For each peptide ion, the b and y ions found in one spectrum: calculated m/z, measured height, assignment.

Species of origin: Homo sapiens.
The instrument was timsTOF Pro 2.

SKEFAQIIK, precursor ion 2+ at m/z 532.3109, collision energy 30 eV
216.134: 16 b2; 260.197: 7 y2
345.177: 29 b3; 373.281: 14 y3
492.245: 13 b4; 501.340: 12 y4
563.282: 8 b5; 572.377: 5 y5
691.341: 14 b6; 719.445: 72 y6
804.425: 23 b7; 848.488: 100 y7
917.509: 9 b8; 976.583: 13 y8

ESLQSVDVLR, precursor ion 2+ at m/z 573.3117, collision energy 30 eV
217.082: 8 b2; 288.203: 9 y2
330.166: 6 b3; 387.271: 20 y3
458.225: 8 b4; 502.298: 22 y4
545.257: 8 b5; 601.367: 31 y5
644.325: 7 b6; 688.399: 100 y6
759.352: 8 b7; 816.457: 45 y7
929.541: 14 y8; 1016.573: 7 y9

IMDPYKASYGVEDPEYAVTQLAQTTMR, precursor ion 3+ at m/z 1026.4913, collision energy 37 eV
306.159: 65 y2; 360.159: 89 b3
407.207: 90 y3; 508.255: 87 y4
525.274: 69 y9^2+; 574.808: 72 y10^2+
636.313: 64 y5; 707.350: 47 y6
804.906: 57 y14^2+; 819.407: 70 b7
820.435: 15 y7; 848.382: 75 b15^2+
862.420: 46 y15^2+; 906.439: 66 b8
929.914: 78 b16^2+; 948.493: 66 y8
965.432: 67 b17^2+; 1014.967: 100 b18^2+
1049.541: 56 y9; 1065.490: 66 b19^2+
1086.518: 38 y19^2+; 1129.520: 37 b20^2+
1148.609: 15 y10; 1186.062: 55 b21^2+
1219.646: 16 y11; 1221.580: 12 b22^2+
1225.592: 40 b11; 1285.610: 52 b23^2+
1336.133: 51 b24^2+; 1354.635: 46 b12

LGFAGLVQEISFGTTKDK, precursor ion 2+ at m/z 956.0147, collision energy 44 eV
318.181: 93 b3; 446.240: 61 b5
559.324: 75 b6; 649.352: 13 y6
658.392: 74 b7; 796.420: 79 y7
883.452: 100 y8; 915.493: 46 b9
996.536: 53 y9; 1253.637: 68 y11
1352.706: 67 y12

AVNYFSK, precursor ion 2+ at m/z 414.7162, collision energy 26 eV
234.145: 11 y2; 285.156: 3 b3
381.213: 28 y3; 448.219: 2 b4
544.277: 41 y4; 595.287: 5 b5
658.320: 100 y5; 682.320: 3 b6
757.388: 20 y6

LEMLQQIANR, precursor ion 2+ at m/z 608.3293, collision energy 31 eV
243.134: 23 b2; 289.162: 19 y2
360.199: 34 y3; 374.174: 35 b3
473.283: 37 y4; 487.258: 14 b4
601.342: 33 y5; 615.317: 4 b5
729.400: 100 y6; 743.376: 21 b6
842.484: 27 y7; 856.460: 17 b7
927.497: 18 b8; 973.525: 37 y8
1041.540: 5 b9; 1102.567: 11 y9

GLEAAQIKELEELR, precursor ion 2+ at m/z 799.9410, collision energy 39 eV
288.203: 55 y2; 300.155: 63 b3
417.246: 100 y3; 442.230: 75 b5
570.288: 45 b6; 659.372: 69 y5
683.372: 39 b7; 788.415: 44 y6
811.467: 10 b8; 916.510: 91 y7
940.510: 37 b9; 1029.594: 62 y8
1053.594: 49 b10; 1157.652: 37 y9
1228.690: 68 y10; 1311.679: 48 b12

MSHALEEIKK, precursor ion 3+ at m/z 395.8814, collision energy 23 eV
275.208: 52 y2; 356.139: 20 b3
388.292: 45 y3; 427.176: 17 b4
484.282: 60 y8^2+; 517.334: 38 y4
527.798: 44 y9^2+; 540.260: 48 b5
646.377: 100 y5; 669.302: 32 b6
759.461: 33 y6; 798.345: 45 b7
830.498: 48 y7; 911.429: 37 b8

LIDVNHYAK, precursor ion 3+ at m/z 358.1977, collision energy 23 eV
342.202: 52 b3; 381.213: 70 y3
423.709: 48 y7^2+; 480.251: 49 y8^2+
518.272: 70 y4; 632.315: 100 y5
731.383: 48 y6; 846.410: 70 y7

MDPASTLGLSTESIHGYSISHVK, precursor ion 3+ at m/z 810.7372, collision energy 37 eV
247.075: 70 b2; 344.127: 32 b3
415.165: 32 b4; 502.197: 50 b5
514.270: 83 y9^2+; 570.812: 32 y10^2+
583.356: 11 y5; 614.328: 61 y11^2+
670.388: 41 y6; 678.849: 63 y12^2+
716.328: 79 b7; 729.373: 21 y13^2+
772.889: 65 y14^2+; 773.350: 11 b8
829.431: 44 y15^2+; 833.452: 47 y7
857.942: 100 y16^2+; 880.912: 43 b17^2+
886.434: 37 b9; 890.473: 33 y8
914.484: 50 y17^2+; 965.007: 44 y18^2+
1008.523: 76 y19^2+; 1027.532: 24 y9
1044.042: 42 y20^2+; 1092.568: 54 y21^2+
1142.549: 32 b22^2+; 1150.082: 59 y22^2+

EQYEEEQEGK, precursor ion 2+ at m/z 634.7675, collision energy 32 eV
204.134: 32 y2; 258.108: 36 b2
333.177: 44 y3; 421.172: 25 b3
461.235: 49 y4; 550.214: 7 b4
590.278: 50 y5; 679.257: 31 b5
719.321: 100 y6; 808.300: 33 b6
848.363: 99 y7; 936.358: 16 b7
1011.427: 67 y8; 1122.422: 43 b9

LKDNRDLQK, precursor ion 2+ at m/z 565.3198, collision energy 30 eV
275.171: 90 y2; 357.213: 73 b3
388.255: 43 y3; 659.383: 46 y5
742.384: 100 b6; 773.426: 32 y6
855.468: 9 b7; 888.453: 70 y7
983.527: 35 b8; 1016.548: 33 y8

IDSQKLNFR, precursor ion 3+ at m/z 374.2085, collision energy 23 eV
322.187: 17 y2; 339.208: 20 y5^2+
343.198: 7 b6^2+; 400.219: 18 b7^2+
403.238: 32 y6^2+; 436.230: 37 y3
446.754: 23 y7^2+; 504.267: 100 y8^2+
549.314: 99 y4; 572.304: 11 b5
677.409: 35 y5; 805.468: 20 y6
892.500: 13 y7